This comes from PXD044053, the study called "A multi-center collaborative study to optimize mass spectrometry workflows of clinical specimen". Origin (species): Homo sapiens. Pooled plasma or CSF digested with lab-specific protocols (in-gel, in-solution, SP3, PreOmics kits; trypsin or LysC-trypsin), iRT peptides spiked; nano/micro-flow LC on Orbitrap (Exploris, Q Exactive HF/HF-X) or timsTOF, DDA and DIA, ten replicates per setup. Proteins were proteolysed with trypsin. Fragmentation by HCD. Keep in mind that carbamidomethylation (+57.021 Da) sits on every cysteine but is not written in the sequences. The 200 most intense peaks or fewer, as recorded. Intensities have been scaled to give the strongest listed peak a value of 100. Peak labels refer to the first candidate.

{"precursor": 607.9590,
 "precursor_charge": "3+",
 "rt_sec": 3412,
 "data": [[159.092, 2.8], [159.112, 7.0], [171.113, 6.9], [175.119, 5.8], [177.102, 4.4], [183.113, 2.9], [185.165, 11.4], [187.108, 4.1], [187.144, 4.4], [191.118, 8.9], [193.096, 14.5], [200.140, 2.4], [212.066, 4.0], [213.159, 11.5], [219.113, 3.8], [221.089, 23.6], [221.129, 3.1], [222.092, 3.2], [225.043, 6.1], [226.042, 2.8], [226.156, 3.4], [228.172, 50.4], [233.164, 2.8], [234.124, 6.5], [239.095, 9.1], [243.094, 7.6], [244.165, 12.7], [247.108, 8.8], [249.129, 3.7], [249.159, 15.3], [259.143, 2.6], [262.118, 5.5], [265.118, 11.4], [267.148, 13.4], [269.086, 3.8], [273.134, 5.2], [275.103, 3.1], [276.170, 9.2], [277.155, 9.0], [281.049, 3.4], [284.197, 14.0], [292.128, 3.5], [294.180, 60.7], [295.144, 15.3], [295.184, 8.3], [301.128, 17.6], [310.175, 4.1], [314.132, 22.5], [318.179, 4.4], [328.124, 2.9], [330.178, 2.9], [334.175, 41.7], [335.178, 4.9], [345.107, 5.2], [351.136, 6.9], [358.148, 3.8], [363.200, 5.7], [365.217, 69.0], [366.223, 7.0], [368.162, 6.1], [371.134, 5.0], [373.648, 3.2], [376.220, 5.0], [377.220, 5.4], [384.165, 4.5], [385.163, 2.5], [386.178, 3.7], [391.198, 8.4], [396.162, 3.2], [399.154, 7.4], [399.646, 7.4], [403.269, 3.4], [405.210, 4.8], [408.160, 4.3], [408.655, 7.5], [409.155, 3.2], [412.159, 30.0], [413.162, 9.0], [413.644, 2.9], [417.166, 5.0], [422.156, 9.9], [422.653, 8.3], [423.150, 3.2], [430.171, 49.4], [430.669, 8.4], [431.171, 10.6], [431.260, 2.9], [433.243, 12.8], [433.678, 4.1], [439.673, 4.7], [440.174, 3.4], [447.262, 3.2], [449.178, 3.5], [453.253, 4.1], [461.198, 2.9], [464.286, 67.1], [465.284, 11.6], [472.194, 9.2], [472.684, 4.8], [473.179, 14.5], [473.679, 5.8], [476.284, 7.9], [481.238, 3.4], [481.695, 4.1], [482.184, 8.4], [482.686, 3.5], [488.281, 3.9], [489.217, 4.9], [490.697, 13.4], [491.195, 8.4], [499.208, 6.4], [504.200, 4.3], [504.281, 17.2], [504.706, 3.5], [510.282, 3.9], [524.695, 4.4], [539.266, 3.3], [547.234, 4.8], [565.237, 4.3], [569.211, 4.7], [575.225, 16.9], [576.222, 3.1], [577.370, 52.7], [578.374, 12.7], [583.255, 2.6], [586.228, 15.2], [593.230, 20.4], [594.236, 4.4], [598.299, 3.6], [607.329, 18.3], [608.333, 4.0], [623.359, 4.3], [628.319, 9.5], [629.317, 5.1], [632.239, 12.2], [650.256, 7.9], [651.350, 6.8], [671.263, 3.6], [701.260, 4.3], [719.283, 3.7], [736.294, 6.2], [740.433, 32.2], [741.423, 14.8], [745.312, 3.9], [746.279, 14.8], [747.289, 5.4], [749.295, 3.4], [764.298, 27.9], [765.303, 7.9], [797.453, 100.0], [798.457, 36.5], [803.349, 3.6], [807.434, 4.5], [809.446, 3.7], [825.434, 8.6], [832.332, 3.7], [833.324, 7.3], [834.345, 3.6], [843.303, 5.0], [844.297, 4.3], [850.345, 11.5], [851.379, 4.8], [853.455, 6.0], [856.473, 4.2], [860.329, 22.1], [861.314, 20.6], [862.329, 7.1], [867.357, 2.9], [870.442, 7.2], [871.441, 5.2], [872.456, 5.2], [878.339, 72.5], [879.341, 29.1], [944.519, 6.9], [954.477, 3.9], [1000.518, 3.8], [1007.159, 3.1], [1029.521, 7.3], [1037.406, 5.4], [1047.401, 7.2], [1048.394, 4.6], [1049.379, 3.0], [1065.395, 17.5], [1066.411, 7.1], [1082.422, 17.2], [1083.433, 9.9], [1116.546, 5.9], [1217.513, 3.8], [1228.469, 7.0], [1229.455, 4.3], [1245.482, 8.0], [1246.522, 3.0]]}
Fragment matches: 294.180 y2, 365.217 y3, 183.113 y3^2+, 464.286 y4, 577.370 y5, 740.433 y6, 797.453 y7, 944.519 y8, 430.171 b3, 593.230 b4, 650.256 b5, 764.298 b6, 878.339 b7, 439.673 b7^2+, 1082.422 b9, 1245.482 b10, 276.170 y2-H2O, 277.155 y2-NH3, 447.262 y4-NH3, 275.103 b2-H2O, 412.159 b3-H2O, 575.225 b4-H2O, 632.239 b5-H2O, 746.279 b6-H2O, 373.648 b6-H2O^2+, 860.329 b7-H2O, 861.314 b7-NH3, 504.200 b8-H2O^2+, 1065.395 b9-NH3, 1228.469 b10-NH3, 265.118 a2, 565.237 a4, 850.345 a7, 171.113 VA internal, 185.165 IV-CO internal, 191.118 AF-CO internal, 213.159 IV internal, 219.113 AF internal, 234.124 NF-CO internal, 262.118 NF internal, 273.134 YH-CO internal, 284.197 IVA internal, 301.128 YH internal, 318.179 VAF internal, 334.175 GYI internal, 358.148 HYG internal, 368.162 FGY internal, 376.220 YIV internal, 433.243 GYIV internal, 449.178 YGNN internal, 472.194 HYGN internal, 295.184 y2 iso1, 335.178 GYI internal iso1, 366.223 y3 iso1, 413.162 b3-H2O iso1, 431.171 b3 iso1, 440.174 b7^2+ iso1, 504.706 b8-H2O^2+ iso1, 578.374 y5 iso1, 594.236 b4 iso1, 747.289 b6-H2O iso1, 765.303 b6 iso1, 798.457 y7 iso1, 879.341 b7 iso1, 1083.433 b9 iso1
Proposed peptide: EYHYGNNFGYIVAFK (confidence 99%)
Modifications: none
Precursor error: +1.6 ppm
Bond coverage: 11 of 14
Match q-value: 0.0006
Protein: Contactin-1 (CNTN1, Q12860)
Position in protein: 733-747
Precursor neutral mass: 1820.855 Da
Order not fixed by the main ion series: E1-H3, F14-K15